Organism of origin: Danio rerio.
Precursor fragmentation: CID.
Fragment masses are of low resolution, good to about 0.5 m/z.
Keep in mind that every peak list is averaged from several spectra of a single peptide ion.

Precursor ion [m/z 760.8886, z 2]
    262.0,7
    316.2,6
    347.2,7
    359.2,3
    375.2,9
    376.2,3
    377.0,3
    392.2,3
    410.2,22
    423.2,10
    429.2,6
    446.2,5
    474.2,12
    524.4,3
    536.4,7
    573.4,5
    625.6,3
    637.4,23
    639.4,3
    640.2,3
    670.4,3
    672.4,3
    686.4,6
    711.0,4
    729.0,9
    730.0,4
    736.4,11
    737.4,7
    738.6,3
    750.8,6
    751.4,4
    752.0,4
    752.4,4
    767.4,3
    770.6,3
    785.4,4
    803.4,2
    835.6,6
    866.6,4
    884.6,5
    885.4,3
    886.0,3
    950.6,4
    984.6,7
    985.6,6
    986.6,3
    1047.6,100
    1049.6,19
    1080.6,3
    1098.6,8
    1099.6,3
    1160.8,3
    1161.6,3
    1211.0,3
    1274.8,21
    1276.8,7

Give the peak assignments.
1047.6  y9
637.4  y5
1274.8  y12
474.2  b5
736.4  y6
423.2  y3
1098.6  b11
536.4  y4
835.6  y7
686.4  b7
446.2  a5
884.6  b9
950.6  y8
866.6  b9-H2O
785.4  b8
524.4  y9^2
767.4  b8-H2O
1099.6  b11 iso1
885.4  b9 iso1
1160.8  y10
1080.6  b11-H2O

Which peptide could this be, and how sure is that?
VM(ox)GGLPDVVTIM(ox)EK (99%)

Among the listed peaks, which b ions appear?
b5, b7, b8, b9 and b11.

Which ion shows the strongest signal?
The identity of the m/z 1047.6 peak is y9: the last 9 residues (PDVVTIMEK), charge 1+.